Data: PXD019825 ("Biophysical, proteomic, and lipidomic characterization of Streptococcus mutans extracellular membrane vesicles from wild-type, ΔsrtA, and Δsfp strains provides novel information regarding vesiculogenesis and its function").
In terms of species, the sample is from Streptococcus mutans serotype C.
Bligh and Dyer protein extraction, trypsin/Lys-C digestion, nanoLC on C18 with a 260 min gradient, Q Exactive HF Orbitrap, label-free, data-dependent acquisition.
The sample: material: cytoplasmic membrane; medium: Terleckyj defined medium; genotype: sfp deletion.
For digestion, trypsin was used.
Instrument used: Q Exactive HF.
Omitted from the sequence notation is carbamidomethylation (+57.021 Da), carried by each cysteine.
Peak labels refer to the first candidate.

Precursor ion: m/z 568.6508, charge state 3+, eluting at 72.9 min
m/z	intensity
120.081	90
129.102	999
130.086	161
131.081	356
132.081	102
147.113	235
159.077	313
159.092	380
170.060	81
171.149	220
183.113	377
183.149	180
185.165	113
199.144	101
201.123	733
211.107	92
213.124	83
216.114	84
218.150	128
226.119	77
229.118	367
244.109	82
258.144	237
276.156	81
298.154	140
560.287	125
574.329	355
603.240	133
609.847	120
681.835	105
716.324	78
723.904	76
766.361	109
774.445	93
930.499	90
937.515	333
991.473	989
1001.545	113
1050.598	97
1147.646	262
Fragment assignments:
y1-H2O: 129.102
y1-NH3: 130.086
a2: 131.081
y1: 147.113
b2: 159.077
Imm-W: 159.092
internal-VV-CO: 171.149
internal-VV: 199.144
y2-NH3: 201.123
internal-VE-H2O: 211.107
y2: 218.150
internal-VE: 229.118
b3: 258.144
y9++: 574.329
y10++: 609.847
y12++: 723.904
y6: 774.445
b9: 930.499
y7: 937.515
y8: 1050.598
y9: 1147.646
Putative IDs: {"SAVVEAPIYKEWLAK": "99%"}
Elemental formula: C81H126N18O22
Calculated monoisotopic mass: 1702.9294 Da
Intensity explained: 65%
Cleavages seen: 9 of 14
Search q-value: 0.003
Species: Streptococcus mutans
Measured neutral mass: 1702.931 Da
Stretches of unproven order: S1-A2, V4-E5, K10-L13